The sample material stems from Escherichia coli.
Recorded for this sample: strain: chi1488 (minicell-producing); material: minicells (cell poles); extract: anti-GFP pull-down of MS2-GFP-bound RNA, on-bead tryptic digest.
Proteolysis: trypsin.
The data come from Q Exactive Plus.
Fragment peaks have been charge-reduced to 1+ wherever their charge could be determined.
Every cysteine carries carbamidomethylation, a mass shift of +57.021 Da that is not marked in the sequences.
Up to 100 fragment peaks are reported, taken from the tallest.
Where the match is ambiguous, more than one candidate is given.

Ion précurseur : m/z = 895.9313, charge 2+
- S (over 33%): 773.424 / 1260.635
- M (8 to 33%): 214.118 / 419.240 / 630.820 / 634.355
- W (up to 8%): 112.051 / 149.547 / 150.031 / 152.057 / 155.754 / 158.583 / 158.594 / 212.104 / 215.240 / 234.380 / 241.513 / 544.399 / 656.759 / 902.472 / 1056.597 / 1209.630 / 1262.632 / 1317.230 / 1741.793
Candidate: VNMGEPNFEPSAVPFR, 0.90
Modifications: none
Elemental formula: C80H119N21O24S
Monoisotopic mass: 1789.8458 Da
Matched intensity: 73%
Backbone bonds with an ion: 5 of 15
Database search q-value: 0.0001
Organism: Escherichia coli
Measured neutral mass: 1789.848 Da
Fragment ions: [(419.24, "y3 +PFR"), (773.42, "y7"), (902.47, "y8 +E"), (1260.64, "y11 +PNF"), (630.82, "y11²⁺"), (214.12, "b2 +VN"), (212.10, "internal PN")]